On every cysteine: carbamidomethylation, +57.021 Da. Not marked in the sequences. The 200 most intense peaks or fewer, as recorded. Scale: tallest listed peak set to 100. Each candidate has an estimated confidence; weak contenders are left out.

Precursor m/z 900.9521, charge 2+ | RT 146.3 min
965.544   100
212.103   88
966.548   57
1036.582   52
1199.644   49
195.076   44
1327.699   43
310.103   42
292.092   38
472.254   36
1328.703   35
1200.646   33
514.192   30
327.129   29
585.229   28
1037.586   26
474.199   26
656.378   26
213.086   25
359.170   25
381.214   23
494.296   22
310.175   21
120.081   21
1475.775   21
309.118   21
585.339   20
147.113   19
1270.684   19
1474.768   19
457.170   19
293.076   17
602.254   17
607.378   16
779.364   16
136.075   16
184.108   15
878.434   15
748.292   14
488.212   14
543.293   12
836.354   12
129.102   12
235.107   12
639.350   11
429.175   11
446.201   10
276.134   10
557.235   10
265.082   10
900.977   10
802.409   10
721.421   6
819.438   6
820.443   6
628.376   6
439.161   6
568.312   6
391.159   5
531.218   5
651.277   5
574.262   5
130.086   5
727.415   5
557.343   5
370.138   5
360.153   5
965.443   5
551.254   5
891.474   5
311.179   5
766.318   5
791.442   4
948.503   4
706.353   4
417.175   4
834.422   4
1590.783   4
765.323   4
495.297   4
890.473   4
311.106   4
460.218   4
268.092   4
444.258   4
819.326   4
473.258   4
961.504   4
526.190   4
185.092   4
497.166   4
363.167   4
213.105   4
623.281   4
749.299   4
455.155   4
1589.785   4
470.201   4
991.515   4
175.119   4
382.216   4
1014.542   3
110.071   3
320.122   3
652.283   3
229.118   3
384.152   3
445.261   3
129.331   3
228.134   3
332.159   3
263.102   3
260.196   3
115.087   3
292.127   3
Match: NPDFGAYAPFNLLAYK
Posterior probability: 99%
Alternative assignments: none in contention
Monoisotopic mass: 1799.8883 Da
Precursor mass error: +0.8 ppm
Cleavages seen: 13 of 15
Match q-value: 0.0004
Observed mass: 1799.890 Da
Matched peaks: 147.113 [y1], 310.175 [y2], 381.214 [y3], 494.296 [y4], 607.378 [y5], 721.421 [y6], 965.544 [y8], 1036.582 [y9], 1199.644 [y10], 1270.684 [y11], 1327.699 [y12], 1474.768 [y13], 1589.785 [y14], 212.103 [b2], 327.129 [b3], 474.199 [b4], 531.218 [b5], 602.254 [b6], 765.323 [b7], 836.354 [b8], 129.102 [y1-H2O], 130.086 [y1-NH3], 195.076 [b2-NH3], 309.118 [b3-H2O], 310.103 [b3-NH3], 457.170 [b4-NH3], 514.192 [b5-NH3], 585.229 [b6-NH3], 748.292 [b7-NH3], 819.326 [b8-NH3], 184.108 [a2], 446.201 [a4], 574.262 [a6], 185.092 [internal PD-CO], 213.086 [internal PD], 228.134 [internal NL], 235.107 [internal AY], 263.102 [internal DF], 276.134 [internal FGA], 292.127 [internal GAY], 320.122 [internal DFG], 332.159 [internal YAP], 359.170 [internal PFN], 360.153 [internal PDF], 363.167 [internal GAYA], 391.159 [internal DFGA], 417.175 [internal PDFG], 472.254 [internal PFNL], 488.212 [internal PDFGA], 585.339 [internal PFNLL], 651.277 [internal PDFGAY], 656.378 [internal PFNLLA], 120.081 [imm F], 136.075 [imm Y], 213.105 [b2 M+1], 311.106 [b3-NH3 M+1], 311.179 [y2 M+1], 382.216 [y3 M+1], 473.258 [internal PFNL M+1], 495.297 [y4 M+1], 652.283 [internal PDFGAY M+1], 749.299 [b7-NH3 M+1], 966.548 [y8 M+1], 1037.586 [y9 M+1], 1200.646 [y10 M+1], 1328.703 [y12 M+1], 1475.775 [y13 M+1], 1590.783 [y14 M+1]

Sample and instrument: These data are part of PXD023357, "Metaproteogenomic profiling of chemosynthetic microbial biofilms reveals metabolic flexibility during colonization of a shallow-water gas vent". Sample conditions: organism: microbial mat metagenome (Epsilon- and Gammaproteobacteria); material: filamentous microbial biofilm; setting: shallow-water marine gas vent, about 3 m depth; extract: total protein, Laemmli buffer and urea, in-gel trypsin digest; method: label-free nanoLC-MS/MS, C18, Q Exactive HF, data-dependent acquisition. Digest: trypsin.